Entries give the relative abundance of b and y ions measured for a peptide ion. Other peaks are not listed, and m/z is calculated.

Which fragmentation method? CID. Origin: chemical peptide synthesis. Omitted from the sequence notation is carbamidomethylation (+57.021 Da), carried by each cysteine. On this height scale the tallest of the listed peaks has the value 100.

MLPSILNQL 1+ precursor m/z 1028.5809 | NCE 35
784.4564 100 <y7+>, 897.5404 37 <y8+>, 769.4277 12 <b7+>, 655.3848 10 <b6+>, 542.3007 6 <b5+>, 600.3715 6 <y5+>,
487.2875 4 <y4+>, 374.2034 3 <y3+>

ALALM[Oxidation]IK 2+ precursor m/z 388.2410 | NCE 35
591.3535 100 <y5+>, 185.1284 29 <b2+>, 520.3163 13 <y4+>, 147.1128 8 <y1+>, 352.7224 8 <y6++>, 256.1656 6 <b3+>,
407.2323 4 <y3+>, 260.1969 3 <y2+>, 296.1804 2 <y5++>, 369.2496 2 <b4+>, 516.2850 2 <b5+>, 629.3691 2 <b6+>

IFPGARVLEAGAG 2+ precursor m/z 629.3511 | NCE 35
499.2749 100 <y11++>, 591.8351 33 <b12++>, 997.5425 18 <y11+>, 572.8091 12 <y12++>, 854.5247 9 <b8+>, 556.3166 8 <b11++>,
983.5673 7 <b9+>, 517.2617 5 <y6+>, 261.1598 4 <b2+>, 527.8058 4 <b10++>, 772.4312 4 <y8+>, 404.1776 3 <y5+>,
1054.6044 3 <b10+>, 275.1350 2 <y4+>, 358.2125 2 <b3+>, 486.2711 2 <b5+>, 741.4406 2 <b7+>, 900.4897 2 <y10+>

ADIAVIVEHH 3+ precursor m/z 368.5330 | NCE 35
459.2638 100 <y8++>, 516.7773 29 <y9++>, 402.7218 20 <y7++>, 187.0713 11 <b2+>, 521.2466 11 <y4+>, 317.6690 5 <y5++>,
422.1783 4 <y3+>, 470.2609 4 <b5+>, 634.3307 4 <y5+>, 156.0768 3 <y1+>, 261.1270 3 <y4++>, 300.1554 3 <b3+>,
583.3450 2 <b6+>, 733.3992 1 <y6+>

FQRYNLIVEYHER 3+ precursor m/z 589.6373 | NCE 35
832.3948 100 <y6+>, 733.3264 66 <y5+>, 822.4257 49 <b6+>, 604.2838 42 <y4+>, 935.5098 27 <b7+>, 416.7010 22 <y6++>,
441.2205 22 <y3+>, 411.7165 11 <b6++>, 468.2585 10 <b7++>, 709.3416 10 <b5+>, 473.2431 9 <y7++>, 732.3751 9 <b11++>,
945.4789 9 <y7+>, 302.6455 8 <y4++>, 304.1616 7 <y2+>, 796.8964 7 <b12++>, 517.7927 6 <b8++>, 746.3888 6 <y11++>,
1034.5781 6 <b8+>, 1163.6207 5 <b9+>, 367.1668 4 <y5++>, 432.2354 4 <b3+>, 175.1190 3 <y1+>, 221.1139 3 <y3++>,
529.7851 3 <y8++>, 276.1343 2 <b2+>, 355.1745 2 <b5++>, 582.3140 2 <b9++>, 810.4181 2 <y12++>, 1326.6841 2 <b10+>,
663.8457 1 <b10++>, 668.3383 1 <y10++>